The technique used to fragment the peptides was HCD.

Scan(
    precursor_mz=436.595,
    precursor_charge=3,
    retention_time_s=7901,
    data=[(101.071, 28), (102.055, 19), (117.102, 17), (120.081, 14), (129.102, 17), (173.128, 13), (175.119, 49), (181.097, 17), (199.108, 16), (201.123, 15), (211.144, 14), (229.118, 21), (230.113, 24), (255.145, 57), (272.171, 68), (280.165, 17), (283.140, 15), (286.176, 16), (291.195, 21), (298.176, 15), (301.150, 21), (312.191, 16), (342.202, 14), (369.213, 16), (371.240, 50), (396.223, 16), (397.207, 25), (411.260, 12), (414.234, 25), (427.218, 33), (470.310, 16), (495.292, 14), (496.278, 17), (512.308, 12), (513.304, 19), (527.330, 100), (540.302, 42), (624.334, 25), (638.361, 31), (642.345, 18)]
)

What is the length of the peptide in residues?
Number of residues: 12.

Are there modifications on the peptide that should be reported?
Nope.

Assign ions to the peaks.
y1 +R	175.12
y2 +P	272.17
y3 +V	371.24
y4 +V	470.31
y5 +G	527.33
b2 +LP	211.14
b3 +T	312.19
b4 +V	411.26
b5 +E	540.30
y2-NH3	255.15
y6-NH3	638.36
a5	512.31
internal-TV-CO	173.13
internal-PT-H2O	181.10
internal-PT	199.11
internal-TV	201.12
internal-VE	229.12
internal-PTV-H2O	280.17
internal-PTV	298.18
internal-VEL	342.20
internal-PTVE	427.22
Imm-Q	101.07
Imm-E	102.06

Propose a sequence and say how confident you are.
LPTVELQGVVPR (confident, 99%)

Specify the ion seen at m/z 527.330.
Peak m/z 527.330 -> y5: the last 5 residues (GVVPR), charge 1+.

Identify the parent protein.
Coagulation factor XIII A chain (F13A1, P00488), residues 27 to 38.

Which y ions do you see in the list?
y1, y2, y3, y4 and y5.

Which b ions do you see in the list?
b2, b3, b4 and b5.